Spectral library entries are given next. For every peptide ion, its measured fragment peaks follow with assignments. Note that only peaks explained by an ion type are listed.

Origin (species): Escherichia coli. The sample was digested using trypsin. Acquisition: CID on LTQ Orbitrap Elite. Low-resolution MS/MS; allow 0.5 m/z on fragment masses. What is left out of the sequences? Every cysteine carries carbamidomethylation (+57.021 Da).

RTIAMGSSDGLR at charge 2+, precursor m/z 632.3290
- peak 345.08 100 (y_3)
- peak 919.27 73 (b_9)
- peak 920.26 26 (b_9 13C)
- peak 622.93 14 (precursor-H2O²⁺)
- peak 287.97 13 (y_2)
- peak 902.21 11 (b_9-NH3)
- peak 976.24 9 (b_10)
- peak 1107.31 9 (y_11)
- peak 1108.31 7 (y_11 13C)
- peak 573.17 6 (b_5)
- peak 822.27 6 (y_8)
- peak 442.17 5 (b_4)
- peak 893.27 5 (y_9)
- peak 691.19 4 (y_7)
- peak 977.15 4 (b_10 13C)
- peak 717.24 4 (b_7)
- peak 1006.36 4 (y_10)
- peak 258.11 3 (b_2)
- peak 901.21 3 (b_9-H2O)
- peak 460.08 3 (y_4)
- peak 903.37 3 (b_9-NH3 13C)
Probability: 99%

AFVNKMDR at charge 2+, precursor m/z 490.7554
- peak 663.23 100 (y_5)
- peak 218.97 96 (b_2)
- peak 190.97 77 (a_2)
- peak 174.98 54 (y_1)
- peak 421.10 42 (y_3)
- peak 381.70 34 (y_6²⁺)
- peak 549.14 29 (y_4)
- peak 762.26 26 (y_6)
- peak 664.06 21 (y_5 13C)
- peak 806.31 20 (b_7)
- peak 318.17 19 (b_3)
- peak 455.44 18 (y_7²⁺)
- peak 422.20 15 (y_3 13C)
- peak 290.08 10 (y_2 or a_3)
- peak 550.28 9 (y_4 13C)
- peak 745.36 7 (y_6-NH3)
- peak 789.24 7 (b_7-NH3)
- peak 158.03 4 (y_1-NH3)
Probability: 99%